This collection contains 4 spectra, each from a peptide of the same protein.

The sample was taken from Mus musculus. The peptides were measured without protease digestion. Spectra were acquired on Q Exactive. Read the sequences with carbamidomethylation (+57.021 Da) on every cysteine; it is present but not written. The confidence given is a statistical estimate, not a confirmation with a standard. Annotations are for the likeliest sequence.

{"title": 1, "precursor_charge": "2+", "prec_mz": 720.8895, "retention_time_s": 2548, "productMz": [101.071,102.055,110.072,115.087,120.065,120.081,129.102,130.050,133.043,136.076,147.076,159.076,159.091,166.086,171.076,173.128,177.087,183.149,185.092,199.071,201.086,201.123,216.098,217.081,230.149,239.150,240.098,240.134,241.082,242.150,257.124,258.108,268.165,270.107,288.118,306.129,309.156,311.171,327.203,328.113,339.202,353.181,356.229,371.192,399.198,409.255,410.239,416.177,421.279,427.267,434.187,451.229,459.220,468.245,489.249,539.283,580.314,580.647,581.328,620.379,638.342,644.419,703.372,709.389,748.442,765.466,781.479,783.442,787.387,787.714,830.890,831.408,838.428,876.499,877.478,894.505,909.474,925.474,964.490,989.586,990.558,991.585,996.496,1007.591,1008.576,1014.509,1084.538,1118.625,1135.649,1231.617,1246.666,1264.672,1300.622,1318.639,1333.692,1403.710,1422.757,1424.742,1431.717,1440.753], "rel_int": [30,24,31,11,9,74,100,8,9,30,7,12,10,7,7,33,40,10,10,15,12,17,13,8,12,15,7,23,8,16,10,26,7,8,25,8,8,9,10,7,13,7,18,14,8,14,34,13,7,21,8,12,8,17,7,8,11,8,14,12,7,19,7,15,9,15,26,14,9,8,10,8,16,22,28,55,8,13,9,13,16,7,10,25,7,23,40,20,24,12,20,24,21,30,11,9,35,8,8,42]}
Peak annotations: 177.09 -> y2 +SA; 306.13 -> y3 +E; 434.19 -> y4 +Q; 1014.51 -> y10; 356.23 -> b3 +QKV; 427.27 -> b4 +A; 765.47 -> b8; 894.51 -> b9 +E; 1007.59 -> b10 +L; 1135.65 -> b11 +Q; 159.08 -> y2-18; 288.12 -> y3-18; 416.18 -> y4-18; 996.50 -> y10-18; 239.15 -> b2-18; 240.13 -> b2-17; 339.20 -> b3-17; 409.26 -> b4-18; 410.24 -> b4-17; 620.38 -> b6-17; 748.44 -> b8-17; 876.50 -> b9-18; 877.48 -> b9-17; 989.59 -> b10-18; 990.56 -> b10-17; 1118.63 -> b11-17; 1246.67 -> b12-18; 101.07 -> a1; 240.10 -> internal GAE-18; 242.15 -> internal LGA; 258.11 -> internal GAE; 268.17 -> internal VAP; 353.18 -> internal ELQ-18; 371.19 -> internal ELQ; 468.25 -> internal PLGAE; 581.33 -> internal PLGAEL; 102.06 -> imm E
Best hit: QKVAPLGAELQESA (99%)

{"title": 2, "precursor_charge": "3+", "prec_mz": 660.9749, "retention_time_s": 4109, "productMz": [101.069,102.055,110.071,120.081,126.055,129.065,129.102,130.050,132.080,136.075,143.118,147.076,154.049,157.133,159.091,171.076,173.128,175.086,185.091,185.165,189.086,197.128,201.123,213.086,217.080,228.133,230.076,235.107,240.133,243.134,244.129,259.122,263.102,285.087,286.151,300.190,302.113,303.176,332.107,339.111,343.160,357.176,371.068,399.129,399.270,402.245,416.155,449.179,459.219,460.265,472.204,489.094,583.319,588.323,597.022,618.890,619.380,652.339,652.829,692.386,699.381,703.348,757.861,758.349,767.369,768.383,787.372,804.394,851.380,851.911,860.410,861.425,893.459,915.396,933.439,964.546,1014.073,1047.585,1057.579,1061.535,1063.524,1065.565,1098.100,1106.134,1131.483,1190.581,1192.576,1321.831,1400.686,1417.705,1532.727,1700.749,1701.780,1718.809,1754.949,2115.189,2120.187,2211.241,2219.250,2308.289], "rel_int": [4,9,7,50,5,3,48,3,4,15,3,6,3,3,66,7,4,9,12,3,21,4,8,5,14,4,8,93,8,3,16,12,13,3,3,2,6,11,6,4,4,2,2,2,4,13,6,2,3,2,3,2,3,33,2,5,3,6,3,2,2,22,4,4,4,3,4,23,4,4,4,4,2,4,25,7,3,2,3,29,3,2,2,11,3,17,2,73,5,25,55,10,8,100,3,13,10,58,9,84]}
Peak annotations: 147.08 -> y1 +Q; 303.18 -> y2 +R; 402.25 -> y3 +V; 588.32 -> y4 +W; 703.35 -> y5 +D; 804.39 -> y6 +T; 933.44 -> y7 +E; 1061.54 -> y8 +K; 1190.58 -> y9 +E; 652.34 -> y10^2+ +L; 1417.71 -> y11 +N; 1532.73 -> y12 +D; 1718.81 -> y13 +W; 263.10 -> b2 +DF; 449.18 -> b3 +W; 129.07 -> y1-18; 130.05 -> y1-17; 286.15 -> y2-17; 787.37 -> y6-17; 1400.69 -> y11-17; 757.86 -> y12-18^2+; 758.35 -> y12-17^2+; 1701.78 -> y13-17; 235.11 -> a2; 189.09 -> internal TD-28; 217.08 -> internal TD; 228.13 -> internal NL; 230.08 -> internal DN; 243.13 -> internal LE; 302.11 -> internal WD; 343.16 -> internal DNL; 357.18 -> internal NLE; 416.16 -> internal WDN; 472.20 -> internal DNLE; 101.07 -> imm Q; 102.06 -> imm E; 120.08 -> imm F; 159.09 -> imm W
Best hit: DFWDNLEKETDWVRQ (99%)

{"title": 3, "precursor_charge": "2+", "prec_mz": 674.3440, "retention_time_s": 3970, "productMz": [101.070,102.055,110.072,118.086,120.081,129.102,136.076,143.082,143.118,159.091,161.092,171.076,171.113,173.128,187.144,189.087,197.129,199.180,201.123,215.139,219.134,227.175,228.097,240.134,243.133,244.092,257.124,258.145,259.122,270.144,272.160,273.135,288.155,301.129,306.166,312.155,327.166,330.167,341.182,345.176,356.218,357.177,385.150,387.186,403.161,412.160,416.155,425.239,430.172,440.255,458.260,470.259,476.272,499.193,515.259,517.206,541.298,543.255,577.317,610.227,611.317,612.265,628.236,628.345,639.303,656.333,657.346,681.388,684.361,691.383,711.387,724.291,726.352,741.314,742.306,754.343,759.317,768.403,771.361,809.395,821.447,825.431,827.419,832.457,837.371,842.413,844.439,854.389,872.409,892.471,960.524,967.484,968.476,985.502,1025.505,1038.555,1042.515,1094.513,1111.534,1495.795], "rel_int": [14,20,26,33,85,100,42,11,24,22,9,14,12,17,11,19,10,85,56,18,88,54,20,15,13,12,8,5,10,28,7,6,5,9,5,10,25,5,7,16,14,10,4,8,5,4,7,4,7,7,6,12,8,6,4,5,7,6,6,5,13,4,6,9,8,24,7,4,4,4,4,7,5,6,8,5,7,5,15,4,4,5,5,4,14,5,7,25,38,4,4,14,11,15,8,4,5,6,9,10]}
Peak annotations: 118.09 -> y1 +V; 219.13 -> y2 +T; 306.17 -> y3 +S; 476.27 -> y5 +LG; 577.32 -> y6 +T; 227.18 -> b2 +LL; 356.22 -> b3 +E; 470.26 -> b4 +N; 656.33 -> b5 +W; 771.36 -> b6 +D; 872.41 -> b7 +T; 985.50 -> b8 +L; 1042.52 -> b9 +G; 201.12 -> y2-18; 288.16 -> y3-18; 345.18 -> y4-18; 458.26 -> y5-18; 639.30 -> b5-17; 754.34 -> b6-17; 854.39 -> b7-18; 967.48 -> b8-18; 968.48 -> b8-17; 1025.51 -> b9-17; 1111.53 -> b10-18; 199.18 -> a2; 628.35 -> a5; 143.12 -> internal LG-28; 161.09 -> internal ST-28; 171.08 -> internal ST-18; 171.11 -> internal LG; 187.14 -> internal TL-28; 189.09 -> internal ST; 197.13 -> internal TL-18; 215.14 -> internal TL; 240.13 -> internal LGS-18; 243.13 -> internal LE; 244.09 -> internal EN; 258.15 -> internal LGS; 272.16 -> internal TLG; 273.14 -> internal NW-28; 301.13 -> internal NW; 312.16 -> internal DTL-18; 330.17 -> internal DTL; 357.18 -> internal LEN; 385.15 -> internal WDT-18; 387.19 -> internal DTLG; 403.16 -> internal WDT; 412.16 -> internal ENW-18; 416.16 -> internal NWD; 430.17 -> internal ENW; 517.21 -> internal NWDT; 543.26 -> internal LENW; 102.06 -> imm E; 159.09 -> imm W
Best hit: LLENWDTLGSTV (99%)

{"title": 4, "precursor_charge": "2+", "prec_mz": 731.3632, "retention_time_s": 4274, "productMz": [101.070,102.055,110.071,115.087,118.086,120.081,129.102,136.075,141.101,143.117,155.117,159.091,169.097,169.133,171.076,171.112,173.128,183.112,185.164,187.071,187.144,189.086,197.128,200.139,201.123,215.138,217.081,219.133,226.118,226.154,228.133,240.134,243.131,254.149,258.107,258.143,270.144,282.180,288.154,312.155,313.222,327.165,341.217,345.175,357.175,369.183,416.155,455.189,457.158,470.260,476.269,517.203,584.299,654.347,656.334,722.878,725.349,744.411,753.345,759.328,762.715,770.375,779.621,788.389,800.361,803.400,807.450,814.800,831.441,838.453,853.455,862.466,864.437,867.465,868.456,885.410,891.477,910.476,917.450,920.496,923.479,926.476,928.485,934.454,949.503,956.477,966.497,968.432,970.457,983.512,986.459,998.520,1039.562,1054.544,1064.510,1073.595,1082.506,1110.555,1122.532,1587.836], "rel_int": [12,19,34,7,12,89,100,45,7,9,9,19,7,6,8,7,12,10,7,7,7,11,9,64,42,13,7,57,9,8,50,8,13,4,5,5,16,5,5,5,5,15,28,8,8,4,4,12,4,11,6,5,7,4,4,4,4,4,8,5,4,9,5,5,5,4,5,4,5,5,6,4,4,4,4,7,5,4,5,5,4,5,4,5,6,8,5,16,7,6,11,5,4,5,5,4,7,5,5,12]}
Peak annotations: 118.09 -> y1 +V; 219.13 -> y2 +T; 476.27 -> y5 +LGS; 228.13 -> b2 +NL; 341.22 -> b3 +L; 470.26 -> b4 +E; 584.30 -> b5 +N; 770.38 -> b6 +W; 885.41 -> b7 +D; 986.46 -> b8 +T; 201.12 -> y2-18; 288.15 -> y3-18; 345.18 -> y4-18; 753.35 -> b6-17; 968.43 -> b8-18; 1082.51 -> b9-17; 200.14 -> a2; 313.22 -> a3; 240.13 -> internal LGS-18; 258.14 -> internal LGS; 357.18 -> internal LEN; 416.16 -> internal NWD; 517.20 -> internal NWDT; 102.06 -> imm E; 159.09 -> imm W
Best hit: NLLENWDTLGSTV (99%)

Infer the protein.
Apolipoprotein A-I (Apoa1, Q00623).

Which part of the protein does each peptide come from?
NLLENWDTLGSTV (68-80), LLENWDTLGSTV (69-80), DFWDNLEKETDWVRQ (93-107), QKVAPLGAELQESA (140-153).

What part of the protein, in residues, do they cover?
16%, that is 42 of 264 residues.